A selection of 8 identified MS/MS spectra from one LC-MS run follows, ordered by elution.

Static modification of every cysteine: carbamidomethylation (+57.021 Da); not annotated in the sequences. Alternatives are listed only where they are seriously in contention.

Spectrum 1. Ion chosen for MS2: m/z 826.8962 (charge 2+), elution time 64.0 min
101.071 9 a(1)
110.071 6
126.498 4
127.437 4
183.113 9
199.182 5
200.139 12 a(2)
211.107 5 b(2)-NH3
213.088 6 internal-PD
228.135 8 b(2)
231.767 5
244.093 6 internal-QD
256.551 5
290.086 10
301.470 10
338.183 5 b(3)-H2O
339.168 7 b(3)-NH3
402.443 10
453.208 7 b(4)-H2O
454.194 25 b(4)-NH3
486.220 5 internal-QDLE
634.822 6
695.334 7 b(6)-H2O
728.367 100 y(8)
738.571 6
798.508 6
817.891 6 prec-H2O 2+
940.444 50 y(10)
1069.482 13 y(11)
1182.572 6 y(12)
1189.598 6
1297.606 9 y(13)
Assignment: QVQDLEPDPGSAGSPR, probability 90%
PTMs: none
Monoisotopic mass: 1651.7802 Da
Backbone bonds with an ion: 6 of 15
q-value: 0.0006

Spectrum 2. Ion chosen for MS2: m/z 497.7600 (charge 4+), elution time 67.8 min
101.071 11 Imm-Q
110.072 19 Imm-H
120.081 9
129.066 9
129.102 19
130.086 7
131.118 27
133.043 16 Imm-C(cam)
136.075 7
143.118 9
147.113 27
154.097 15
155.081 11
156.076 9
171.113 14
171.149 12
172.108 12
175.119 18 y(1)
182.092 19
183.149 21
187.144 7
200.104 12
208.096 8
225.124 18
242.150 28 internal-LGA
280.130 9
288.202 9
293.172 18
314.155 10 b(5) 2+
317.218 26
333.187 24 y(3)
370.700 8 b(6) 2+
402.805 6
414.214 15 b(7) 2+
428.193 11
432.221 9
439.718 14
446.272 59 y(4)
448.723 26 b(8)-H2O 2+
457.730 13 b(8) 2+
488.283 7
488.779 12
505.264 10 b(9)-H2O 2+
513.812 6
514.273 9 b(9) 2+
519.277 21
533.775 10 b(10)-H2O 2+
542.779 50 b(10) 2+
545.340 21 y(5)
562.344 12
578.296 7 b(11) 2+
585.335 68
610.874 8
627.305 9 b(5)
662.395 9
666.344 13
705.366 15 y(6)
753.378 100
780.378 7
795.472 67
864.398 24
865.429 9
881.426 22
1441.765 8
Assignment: RMTTHLSSLGAQCVIASR, probability 99%
PTMs: only the fixed ones
Monoisotopic mass: 1987.0091 Da
Backbone bonds with an ion: 12 of 17
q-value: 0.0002

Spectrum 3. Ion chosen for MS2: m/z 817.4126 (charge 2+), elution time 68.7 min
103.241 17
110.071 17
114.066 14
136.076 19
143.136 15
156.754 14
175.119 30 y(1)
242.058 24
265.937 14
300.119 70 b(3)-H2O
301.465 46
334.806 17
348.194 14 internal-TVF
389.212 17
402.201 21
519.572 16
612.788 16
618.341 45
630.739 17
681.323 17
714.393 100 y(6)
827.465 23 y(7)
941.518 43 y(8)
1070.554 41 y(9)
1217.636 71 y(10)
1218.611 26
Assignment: ESTVFENLPQKADR, probability 90%
PTMs: none
Monoisotopic mass: 1632.8107 Da
Backbone bonds with an ion: 6 of 13
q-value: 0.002

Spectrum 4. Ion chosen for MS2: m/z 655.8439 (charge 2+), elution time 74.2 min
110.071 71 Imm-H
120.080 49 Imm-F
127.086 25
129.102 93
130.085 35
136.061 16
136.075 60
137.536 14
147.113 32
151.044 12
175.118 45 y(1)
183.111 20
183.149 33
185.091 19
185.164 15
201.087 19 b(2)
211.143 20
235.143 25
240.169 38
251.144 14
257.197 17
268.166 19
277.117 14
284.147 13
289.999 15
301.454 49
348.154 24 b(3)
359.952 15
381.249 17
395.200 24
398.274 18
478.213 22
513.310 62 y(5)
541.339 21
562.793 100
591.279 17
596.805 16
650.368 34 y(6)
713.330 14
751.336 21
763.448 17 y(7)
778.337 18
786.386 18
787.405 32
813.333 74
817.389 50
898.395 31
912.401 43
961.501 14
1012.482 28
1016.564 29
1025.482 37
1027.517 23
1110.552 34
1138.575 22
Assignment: AEFEALHGPALR, probability 99%
PTMs: none
Monoisotopic mass: 1309.6779 Da
Backbone bonds with an ion: 6 of 11
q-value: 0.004

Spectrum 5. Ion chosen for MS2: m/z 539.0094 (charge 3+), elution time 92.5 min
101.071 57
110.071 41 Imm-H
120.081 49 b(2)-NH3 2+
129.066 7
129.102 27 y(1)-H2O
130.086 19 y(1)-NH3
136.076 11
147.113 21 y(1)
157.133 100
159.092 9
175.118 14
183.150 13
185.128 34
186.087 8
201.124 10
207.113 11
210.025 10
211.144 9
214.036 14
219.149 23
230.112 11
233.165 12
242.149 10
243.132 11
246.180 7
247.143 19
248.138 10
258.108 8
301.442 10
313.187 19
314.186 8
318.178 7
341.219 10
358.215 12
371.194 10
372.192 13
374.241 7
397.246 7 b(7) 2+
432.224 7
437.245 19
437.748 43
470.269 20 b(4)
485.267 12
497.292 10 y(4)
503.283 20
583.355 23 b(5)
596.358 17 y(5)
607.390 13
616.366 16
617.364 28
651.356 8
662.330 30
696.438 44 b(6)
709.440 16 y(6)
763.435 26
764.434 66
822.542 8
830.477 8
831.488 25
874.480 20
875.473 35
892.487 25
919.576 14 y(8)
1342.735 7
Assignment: VRVDLLPLLVGRHK, probability 99%
PTMs: none
Monoisotopic mass: 1614.0093 Da
Backbone bonds with an ion: 8 of 13
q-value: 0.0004
Organism: Sus scrofa
Probably mixed in: ALQFLEQVK (2+, m/z 538.31): b(2) 185.128, y(2) 246.180, b(3) 313.187, y(3) 374.241, y(4) 503.283, y(5) 616.366, y(6) 763.435

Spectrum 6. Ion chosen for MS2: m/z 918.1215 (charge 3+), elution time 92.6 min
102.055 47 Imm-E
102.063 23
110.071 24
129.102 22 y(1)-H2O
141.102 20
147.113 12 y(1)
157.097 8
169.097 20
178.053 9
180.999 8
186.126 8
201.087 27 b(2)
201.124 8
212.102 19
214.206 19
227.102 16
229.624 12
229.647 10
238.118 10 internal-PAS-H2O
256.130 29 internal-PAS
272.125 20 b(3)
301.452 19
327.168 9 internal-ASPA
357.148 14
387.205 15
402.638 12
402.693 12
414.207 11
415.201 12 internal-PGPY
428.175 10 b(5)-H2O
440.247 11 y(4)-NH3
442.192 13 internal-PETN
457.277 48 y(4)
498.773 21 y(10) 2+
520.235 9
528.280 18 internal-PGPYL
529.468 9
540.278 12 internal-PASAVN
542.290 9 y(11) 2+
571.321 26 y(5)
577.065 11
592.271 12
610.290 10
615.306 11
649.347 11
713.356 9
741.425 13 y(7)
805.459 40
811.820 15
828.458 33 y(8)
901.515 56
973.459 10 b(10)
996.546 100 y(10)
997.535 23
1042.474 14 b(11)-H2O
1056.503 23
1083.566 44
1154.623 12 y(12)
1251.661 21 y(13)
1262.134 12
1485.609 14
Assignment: AEASSPGPYLSPETNPASPASAVNPNVK, probability 90%
PTMs: none
Monoisotopic mass: 2751.3352 Da
Backbone bonds with an ion: 12 of 27
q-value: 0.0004

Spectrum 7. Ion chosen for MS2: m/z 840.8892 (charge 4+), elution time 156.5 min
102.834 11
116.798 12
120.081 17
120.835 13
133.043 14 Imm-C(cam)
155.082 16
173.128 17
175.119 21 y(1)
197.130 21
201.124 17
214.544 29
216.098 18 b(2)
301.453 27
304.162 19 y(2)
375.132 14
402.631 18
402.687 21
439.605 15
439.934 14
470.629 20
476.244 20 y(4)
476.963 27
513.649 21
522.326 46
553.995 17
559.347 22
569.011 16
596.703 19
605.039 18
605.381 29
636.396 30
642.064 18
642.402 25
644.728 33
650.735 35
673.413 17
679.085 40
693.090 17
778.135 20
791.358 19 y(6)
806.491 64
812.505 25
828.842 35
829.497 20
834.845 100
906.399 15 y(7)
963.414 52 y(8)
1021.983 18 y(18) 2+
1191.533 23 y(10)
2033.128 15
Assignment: TNADLVSLSQECPGIEPVCVDLGDWEATER, probability 90%
PTMs: only the fixed ones
Monoisotopic mass: 3359.5286 Da
Backbone bonds with an ion: 9 of 29
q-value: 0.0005

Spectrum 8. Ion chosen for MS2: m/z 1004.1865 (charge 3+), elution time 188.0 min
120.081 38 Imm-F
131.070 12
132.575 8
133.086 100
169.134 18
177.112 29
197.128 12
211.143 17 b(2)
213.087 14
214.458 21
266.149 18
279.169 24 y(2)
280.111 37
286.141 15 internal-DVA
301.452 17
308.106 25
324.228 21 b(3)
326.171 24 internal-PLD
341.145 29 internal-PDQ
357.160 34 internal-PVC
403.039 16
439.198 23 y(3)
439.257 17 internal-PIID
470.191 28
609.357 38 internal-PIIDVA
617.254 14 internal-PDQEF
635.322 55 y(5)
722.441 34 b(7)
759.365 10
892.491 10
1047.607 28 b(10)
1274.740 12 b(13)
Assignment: LPIIDVAPLDVGAPDQEFGIDLSPVCFL, probability 90%
PTMs: only the fixed ones
Monoisotopic mass: 3009.5409 Da
Backbone bonds with an ion: 8 of 27
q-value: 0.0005
Organism: Sus scrofa

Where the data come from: Sample origin: Sus scrofa domesticus. Protease used: trypsin. Fragmentation by HCD; spectra measured on Q Exactive HF.